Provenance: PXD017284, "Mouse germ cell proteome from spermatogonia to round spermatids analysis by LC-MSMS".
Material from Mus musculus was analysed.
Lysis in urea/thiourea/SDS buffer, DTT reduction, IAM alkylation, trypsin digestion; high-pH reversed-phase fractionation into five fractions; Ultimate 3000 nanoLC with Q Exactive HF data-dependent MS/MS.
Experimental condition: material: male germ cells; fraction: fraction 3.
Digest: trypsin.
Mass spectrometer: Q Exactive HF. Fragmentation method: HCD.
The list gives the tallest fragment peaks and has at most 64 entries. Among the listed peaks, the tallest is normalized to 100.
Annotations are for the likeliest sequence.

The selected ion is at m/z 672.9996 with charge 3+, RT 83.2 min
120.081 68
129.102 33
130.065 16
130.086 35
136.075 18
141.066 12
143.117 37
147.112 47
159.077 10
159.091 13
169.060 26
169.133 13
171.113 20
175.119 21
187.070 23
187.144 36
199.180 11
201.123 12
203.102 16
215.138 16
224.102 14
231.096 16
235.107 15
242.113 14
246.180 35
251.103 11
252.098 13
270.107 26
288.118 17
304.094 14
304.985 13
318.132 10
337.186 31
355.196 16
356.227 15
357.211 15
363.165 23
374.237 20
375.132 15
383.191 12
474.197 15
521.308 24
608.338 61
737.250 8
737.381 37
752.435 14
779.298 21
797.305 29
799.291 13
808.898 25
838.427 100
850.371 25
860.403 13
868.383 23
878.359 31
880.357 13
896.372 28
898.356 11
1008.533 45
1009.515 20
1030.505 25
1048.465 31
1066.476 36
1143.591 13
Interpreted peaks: 147.11 y1 +K; 246.18 y2 +V; 374.24 y3 +Q; 521.31 y4 +F; 608.34 y5 +S; 737.38 y6 +E; 838.43 y7 +T; 1008.53 y9 +GI; 808.90 y15++; 187.07 b2 +EG; 288.12 b3 +T; 797.31 b8; 896.37 b9 +V; 1066.48 b11 +LG; 129.10 y1-H2O; 130.09 y1-NH3; 356.23 y3-H2O; 357.21 y3-NH3; 169.06 b2-H2O; 270.11 b3-H2O; 383.19 b4-H2O; 779.30 b8-H2O; 878.36 b9-H2O; 1048.47 b11-H2O; 159.08 a2; 868.38 a9; 143.12 IG-CO internal; 171.11 IG internal; 187.14 TI-CO internal; 203.10 TE-CO internal; 215.14 TI internal; 231.10 TE internal; 235.11 SF internal; 363.17 SFQ internal; 120.08 immonium F
Proposed sequence: EGTIGDMAVLGITESFQVK with a sodium ion in place of a proton (+21.982 Da) (unlocalised) [good]
Protein's organism: Mus musculus
Neutral mass: 2015.977 Da